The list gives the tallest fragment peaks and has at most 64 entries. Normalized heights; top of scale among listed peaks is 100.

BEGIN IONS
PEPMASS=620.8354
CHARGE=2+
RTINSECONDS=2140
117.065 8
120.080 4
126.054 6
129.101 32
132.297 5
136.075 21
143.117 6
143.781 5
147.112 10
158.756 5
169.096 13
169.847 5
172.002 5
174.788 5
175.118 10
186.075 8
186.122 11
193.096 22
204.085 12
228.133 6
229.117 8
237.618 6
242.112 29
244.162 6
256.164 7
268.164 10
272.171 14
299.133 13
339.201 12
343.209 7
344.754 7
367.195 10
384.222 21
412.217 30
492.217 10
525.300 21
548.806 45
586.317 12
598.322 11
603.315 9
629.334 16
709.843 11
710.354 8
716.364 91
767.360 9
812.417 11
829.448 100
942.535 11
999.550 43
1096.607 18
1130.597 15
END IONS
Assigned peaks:
m/z 175.118: y1
m/z 272.171: y2
m/z 343.209: y3
m/z 629.334: y6
m/z 716.364: y7
m/z 829.448: y8
m/z 942.535: y9
m/z 999.550: y10
m/z 1096.607: y11
m/z 548.806: y11++
m/z 242.112: b2
m/z 299.133: b3
m/z 412.217: b4
m/z 525.300: b5
m/z 812.417: y8-NH3
m/z 117.065: a1
m/z 384.222: a4
m/z 169.096: AP internal
m/z 268.164: PGI internal
Possible peptides:
1. [+57.0215]-SPGIISQASAPR | likely, 80%
2. something else | long shot, 20%

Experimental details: The sample originates from Homo sapiens. The peptides come from proteins digested with trypsin. Recorded with HCD fragmentation (instrument: Orbitrap Fusion Lumos).